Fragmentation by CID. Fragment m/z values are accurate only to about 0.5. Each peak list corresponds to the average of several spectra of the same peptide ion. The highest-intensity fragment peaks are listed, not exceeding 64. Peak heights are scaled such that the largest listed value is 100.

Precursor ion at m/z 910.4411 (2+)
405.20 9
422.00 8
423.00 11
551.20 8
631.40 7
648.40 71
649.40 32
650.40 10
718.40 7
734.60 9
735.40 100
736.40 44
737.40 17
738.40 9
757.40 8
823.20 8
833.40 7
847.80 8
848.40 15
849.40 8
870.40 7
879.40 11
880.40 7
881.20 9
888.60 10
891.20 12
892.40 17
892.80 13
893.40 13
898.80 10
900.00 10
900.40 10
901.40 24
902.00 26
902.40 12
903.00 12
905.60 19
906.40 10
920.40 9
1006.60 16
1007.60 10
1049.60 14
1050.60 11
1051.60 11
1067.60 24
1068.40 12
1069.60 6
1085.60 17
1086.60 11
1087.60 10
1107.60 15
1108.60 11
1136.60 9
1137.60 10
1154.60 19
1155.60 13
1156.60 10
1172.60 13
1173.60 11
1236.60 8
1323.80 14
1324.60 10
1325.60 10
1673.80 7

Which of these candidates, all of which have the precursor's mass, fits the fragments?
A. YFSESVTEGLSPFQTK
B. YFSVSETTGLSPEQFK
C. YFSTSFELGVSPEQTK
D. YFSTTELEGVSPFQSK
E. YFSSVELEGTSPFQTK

The answer is B, YFSVSETTGLSPEQFK.

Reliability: 99%
Fragment assignments:
- y3-NH3, 405.20
- y4, 551.20
- y5-NH3, 631.40
- y5, 648.40
- y5 13C, 649.40
- y6-NH3, 718.40
- y6, 735.40
- y6 13C, 736.40
- y7, 848.40
- y7 13C, 849.40
- precursor-H2O(2+), 901.40
- y8, 905.60
- y8 13C, 906.40
- y9, 1006.60
- y9 13C, 1007.60
- b10-H2O, 1067.60
- b10-H2O 13C, 1068.40
- b10, 1085.60
- b10 13C, 1086.60
- y10, 1107.60
- y10 13C, 1108.60
- b11-H2O, 1154.60
- b11-H2O 13C, 1155.60
- b11, 1172.60
- b11 13C, 1173.60
- y11, 1236.60
- y12, 1323.80
- b15, 1673.80